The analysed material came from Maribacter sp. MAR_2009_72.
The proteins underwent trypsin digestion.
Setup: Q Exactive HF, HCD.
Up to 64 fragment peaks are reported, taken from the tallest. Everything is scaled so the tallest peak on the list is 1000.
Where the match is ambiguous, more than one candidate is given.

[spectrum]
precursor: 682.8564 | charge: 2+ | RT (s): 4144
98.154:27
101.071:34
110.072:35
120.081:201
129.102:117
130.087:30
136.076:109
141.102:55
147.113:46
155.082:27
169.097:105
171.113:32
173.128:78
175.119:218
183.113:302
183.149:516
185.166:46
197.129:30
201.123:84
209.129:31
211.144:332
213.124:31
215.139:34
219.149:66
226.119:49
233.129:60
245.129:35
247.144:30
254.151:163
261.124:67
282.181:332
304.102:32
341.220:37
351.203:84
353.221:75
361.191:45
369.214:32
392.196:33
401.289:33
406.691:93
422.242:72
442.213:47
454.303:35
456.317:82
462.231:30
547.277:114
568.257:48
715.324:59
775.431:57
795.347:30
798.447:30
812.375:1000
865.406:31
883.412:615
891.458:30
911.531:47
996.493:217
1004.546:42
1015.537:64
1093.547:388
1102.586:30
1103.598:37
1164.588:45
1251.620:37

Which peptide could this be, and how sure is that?
LSAPIAPFFMDR, very strong, 99%

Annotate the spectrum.
812.375 y6+
883.412 y7+
183.149 internal PI-CO
1093.547 y9+
282.181 internal API
211.144 internal PI
183.113 b2-H2O+
175.119 y1+
996.493 y8+
120.081 imm(F)
254.151 b3-H2O+
547.277 y9++
169.097 internal AP
406.691 y6++
201.123 b2+
351.203 b4-H2O+
173.128 a2+
353.221 internal APIA
715.324 y5+
141.102 internal AP-CO
568.257 y4+
442.213 y7++
1164.588 y10+
1251.620 y11+
341.220 a4+
245.129 internal PF
392.196 internal PFF
369.214 b4+
865.406 y7-H2O+
795.347 y6-NH3+

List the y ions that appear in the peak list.
y1, y4, y5, y6, y7, y8, y9, y10 and y11.

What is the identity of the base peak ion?
At m/z 812.375 the ion is y6+, which denotes the last 6 residues (PFFMDR), charge 1+.

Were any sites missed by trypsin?
Zero.

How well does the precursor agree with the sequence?
Calculated m/z: 682.8552; error: +1.8 ppm.